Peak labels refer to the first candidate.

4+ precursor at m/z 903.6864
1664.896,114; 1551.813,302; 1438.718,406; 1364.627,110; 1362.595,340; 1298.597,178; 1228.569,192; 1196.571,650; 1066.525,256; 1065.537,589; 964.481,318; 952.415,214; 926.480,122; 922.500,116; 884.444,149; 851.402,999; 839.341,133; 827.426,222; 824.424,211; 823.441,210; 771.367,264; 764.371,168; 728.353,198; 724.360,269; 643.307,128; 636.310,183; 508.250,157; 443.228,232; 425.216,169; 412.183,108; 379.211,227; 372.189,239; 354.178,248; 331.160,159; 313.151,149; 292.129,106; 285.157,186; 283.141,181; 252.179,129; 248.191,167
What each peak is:
285.16  b4
331.16  internal ATTG
354.18  b5-18
372.19  b5
379.21  y3
425.22  b6-18
443.23  b6
508.25  y4
636.31  y5
643.31  b8
764.37  y6
771.37  b10
824.42  y13-17^2
851.40  y7
884.44  b11
964.48  y8
1065.54  y9
1196.57  y10
1364.63  y24^2
1438.72  y11
1551.81  y12
1664.90  y13
First choice: AAAASAAEAGIATTGTEDSDDALLK[GG]MTISQQEFGR
Conf.: 0.99
Elemental formula: C149H243N43O59S
Theoretical neutral mass: 3610.7057 Da
Error: +3.0 ppm
Bond coverage: 17 of 34
Protein: 26S proteasome non-ATPase regulatory subunit 4 (PSMD4, P55036)
Species: Homo sapiens
Stretches of unproven order: A7-E8, A9-G10, A12-A22, F33-R35

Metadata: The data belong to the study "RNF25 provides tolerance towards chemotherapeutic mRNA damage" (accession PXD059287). The sample originates from Homo sapiens. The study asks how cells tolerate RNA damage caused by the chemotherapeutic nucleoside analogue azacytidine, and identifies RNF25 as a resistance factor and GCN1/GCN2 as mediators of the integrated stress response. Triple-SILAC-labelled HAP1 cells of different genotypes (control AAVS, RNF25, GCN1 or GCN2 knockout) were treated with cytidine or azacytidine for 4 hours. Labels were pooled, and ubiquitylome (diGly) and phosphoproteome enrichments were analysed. Recorded for this sample: strain: HAP1; material: cells; dose: 5 µM; time: 4 hours; extract: diGly (ubiquitin remnant) peptide enrichment. The protein sample was treated with trypsin for digestion. Data were collected with HCD fragmentation on Q Exactive Plus.